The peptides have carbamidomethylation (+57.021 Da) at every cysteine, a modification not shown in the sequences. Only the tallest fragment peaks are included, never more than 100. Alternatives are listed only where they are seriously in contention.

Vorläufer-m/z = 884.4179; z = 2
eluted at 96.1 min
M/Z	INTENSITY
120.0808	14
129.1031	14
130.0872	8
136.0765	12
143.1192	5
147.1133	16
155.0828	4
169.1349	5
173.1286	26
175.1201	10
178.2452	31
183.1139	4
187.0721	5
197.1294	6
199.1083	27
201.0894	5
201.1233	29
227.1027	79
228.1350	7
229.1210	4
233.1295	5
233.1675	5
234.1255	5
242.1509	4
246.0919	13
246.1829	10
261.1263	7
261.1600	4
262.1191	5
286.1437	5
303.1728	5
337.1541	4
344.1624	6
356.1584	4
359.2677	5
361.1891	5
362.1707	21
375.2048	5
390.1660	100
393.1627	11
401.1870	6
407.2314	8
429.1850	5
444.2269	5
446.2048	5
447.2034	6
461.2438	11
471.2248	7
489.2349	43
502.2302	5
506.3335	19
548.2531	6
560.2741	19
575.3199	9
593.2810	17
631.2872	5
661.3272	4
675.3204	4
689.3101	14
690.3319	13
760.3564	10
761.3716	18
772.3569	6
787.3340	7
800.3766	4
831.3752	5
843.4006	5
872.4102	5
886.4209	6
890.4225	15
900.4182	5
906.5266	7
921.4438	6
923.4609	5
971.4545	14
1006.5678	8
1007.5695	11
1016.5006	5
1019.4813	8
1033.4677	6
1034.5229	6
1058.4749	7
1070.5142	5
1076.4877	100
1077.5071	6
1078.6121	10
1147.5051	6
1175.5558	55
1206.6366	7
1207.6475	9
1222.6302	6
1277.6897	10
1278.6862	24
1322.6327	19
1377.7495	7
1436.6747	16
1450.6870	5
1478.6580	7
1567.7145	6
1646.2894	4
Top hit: SLMNFVGEEADRELAS
Reliability: 99%
PTMs: none
Elemental formula: C74H118N20O28S
Calculated monoisotopic mass: 1766.8145 Da
Bond coverage: 12 of 15
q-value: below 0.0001
Order not fixed by the main ion series: S1-L2, L14-S16
Fragment matches: {"imm. F": 120.0808, "a_2": 173.1286, "b_2-H2O": 183.1139, "b_2": 201.1233, "internal-NFV": 361.1891, "internal-MNF": 393.1627, "b_4-NH3": 429.1850, "b_4": 446.2048, "y_5": 575.3199, "b_5": 593.2810, "b_12²⁺": 675.3204, "y_6": 690.3319, "y_7": 761.3716, "y_8-H2O": 872.4102, "y_8": 890.4225, "y_9": 1019.4813, "y_10-H2O": 1058.4749, "y_10": 1076.4877, "y_11": 1175.5558, "y_12": 1322.6327, "y_13": 1436.6747, "b_13": 1478.6580, "y_14": 1567.7145}

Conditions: The sample was sourced from Moorella thermoacetica ATCC 39073. Proteomics of the Moorella thermoacetica-CdS photosynthetic biohybrid system, aiming to clarify electron transport, CO2 fixation and energy production. Sample details: strain: ATCC 39073. Protein cleavage by trypsin. The instrument was Orbitrap Fusion Lumos, and the fragmentation method was HCD.